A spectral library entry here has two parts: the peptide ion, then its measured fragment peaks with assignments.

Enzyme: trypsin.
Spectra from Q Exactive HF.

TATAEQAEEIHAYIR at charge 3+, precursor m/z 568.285
1) 120.081=58%
2) 129.102=70%
3) 133.043=24%
4) 136.076=100% imm(Y)
5) 143.118=52%
6) 145.097=70% a2
7) 155.081=14% b2-H2O
8) 171.113=28%
9) 173.092=58% b2
10) 187.144=15%
11) 199.180=26%
12) 218.150=29%
13) 228.134=12%
14) 233.164=10%
15) 240.098=14%
16) 244.093=10%
17) 247.144=12%
18) 249.159=12%
19) 258.145=11%
20) 274.103=10%
21) 288.202=11% y2
22) 289.096=14%
23) 299.171=7%
24) 311.134=7% internal-AEQ-H2O
25) 316.150=6%
26) 327.166=6% b4-H2O
27) 329.145=10% internal-AEQ
28) 330.184=15% y5++
29) 333.176=10%
30) 388.230=12%
31) 444.209=6%
32) 451.268=9% y3
33) 473.282=10%
34) 501.313=7%
35) 505.224=24%
36) 522.303=19% y4
37) 551.289=12% y9++
38) 559.791=6%
39) 575.247=8%
40) 576.262=31%
41) 588.345=17%
42) 606.807=15% y10-NH3++
43) 629.371=18%
44) 659.362=27% y5
45) 670.832=12% y11-H2O++
46) 687.291=13%
47) 692.361=36%
48) 700.411=12%
49) 704.322=8%
50) 715.355=7% y12++
51) 738.308=9%
52) 761.393=5%
53) 766.380=8%
54) 772.446=9% y6
55) 801.457=6%
56) 807.388=16%
57) 864.349=24%
58) 878.426=6%
59) 888.488=24%
60) 901.489=14% y7
61) 907.487=8%
62) 965.458=16%
63) 1030.530=15% y8
64) 1101.568=21% y9
Probability: 0.99

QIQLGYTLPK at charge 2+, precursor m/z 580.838
1) 84.081=17% imm(K-NH3)
2) 86.097=100% imm(L/I)
3) 101.071=20% a1
4) 120.081=35%
5) 129.102=22% y1-H2O
6) 136.076=34% imm(Y)
7) 147.113=19% y1
8) 173.128=8%
9) 175.119=9%
10) 185.092=6%
11) 196.144=8%
12) 197.128=17%
13) 201.123=7%
14) 214.155=16% a2
15) 225.123=6% b2-NH3
16) 229.118=3%
17) 242.149=6% b2
18) 244.165=26% y2
19) 249.159=4%
20) 277.154=1%
21) 283.143=4%
22) 294.181=3%
23) 298.176=2%
24) 304.129=2% internal-GYT-H2O
25) 322.139=2% internal-GYT
26) 325.186=2%
27) 352.197=3% b3-H2O
28) 353.181=10% b3-NH3
29) 357.249=3% y3
30) 370.208=2% b3
31) 381.214=2%
32) 399.224=1%
33) 405.212=1%
34) 407.265=1%
35) 417.213=2%
36) 445.251=3%
37) 451.262=3% y8-H2O++
38) 458.296=2% y4
39) 467.241=3%
40) 516.292=3%
41) 519.293=4%
42) 528.242=2%
43) 552.328=2%
44) 568.274=1%
45) 571.832=4% prec-H2O++
46) 633.333=1%
47) 647.339=1%
48) 651.362=2%
49) 676.376=3%
50) 678.380=8% y6
51) 681.355=1%
52) 708.380=2%
53) 735.392=1%
54) 735.895=1%
55) 768.404=2%
56) 786.414=1% b7-H2O
57) 791.465=4% y7
58) 812.438=1%
59) 862.440=3%
60) 884.450=1%
61) 899.490=1% b8-H2O
62) 902.496=2% y8-NH3
63) 919.526=3% y8
64) 941.476=1%
Probability: 0.99